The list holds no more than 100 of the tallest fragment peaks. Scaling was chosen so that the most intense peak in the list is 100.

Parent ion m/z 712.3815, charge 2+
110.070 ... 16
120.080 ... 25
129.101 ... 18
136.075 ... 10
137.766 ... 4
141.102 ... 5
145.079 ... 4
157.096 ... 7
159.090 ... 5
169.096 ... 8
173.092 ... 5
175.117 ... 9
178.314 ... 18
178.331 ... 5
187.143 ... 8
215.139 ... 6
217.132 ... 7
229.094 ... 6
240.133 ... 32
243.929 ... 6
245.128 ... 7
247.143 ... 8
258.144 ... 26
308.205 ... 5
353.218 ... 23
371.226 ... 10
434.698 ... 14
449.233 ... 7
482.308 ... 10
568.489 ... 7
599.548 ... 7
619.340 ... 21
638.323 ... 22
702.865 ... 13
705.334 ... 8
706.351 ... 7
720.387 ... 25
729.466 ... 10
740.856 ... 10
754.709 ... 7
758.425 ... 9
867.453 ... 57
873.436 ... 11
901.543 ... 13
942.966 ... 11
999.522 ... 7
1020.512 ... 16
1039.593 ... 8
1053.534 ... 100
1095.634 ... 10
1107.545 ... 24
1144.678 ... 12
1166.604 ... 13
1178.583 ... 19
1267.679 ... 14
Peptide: GVTIWFTGLSASGK [65%]; else GVTLWFTGLSASGK [30%]
The I/L forms fit the peaks equally well.
Measured neutral mass: 1422.748 Da
Peak assignments, assuming the first: y5 at 449.233 | y7 at 619.340 | y8 at 720.387 | y9 at 867.453 | y10 at 1053.534 | y11 at 1166.604 | y12 at 1267.679 | b2 at 157.096 | b3 at 258.144 | b4 at 371.226 | b3-H2O at 240.133 | b4-H2O at 353.218 | a2 at 129.101 | internal TI-CO at 187.143 | internal TI at 215.139 | imm. F at 120.080 | imm. W at 159.090

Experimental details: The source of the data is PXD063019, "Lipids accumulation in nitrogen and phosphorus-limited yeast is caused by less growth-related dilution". Organisms in this study: Yarrowia lipolytica and Rhodotorula toruloides. Recorded for this sample: strain: IFO0880; material: cells; method: label-free data-dependent acquisition, Orbitrap Fusion Lumos. Enzymatic digestion was performed using trypsin. Fragmentation method: HCD.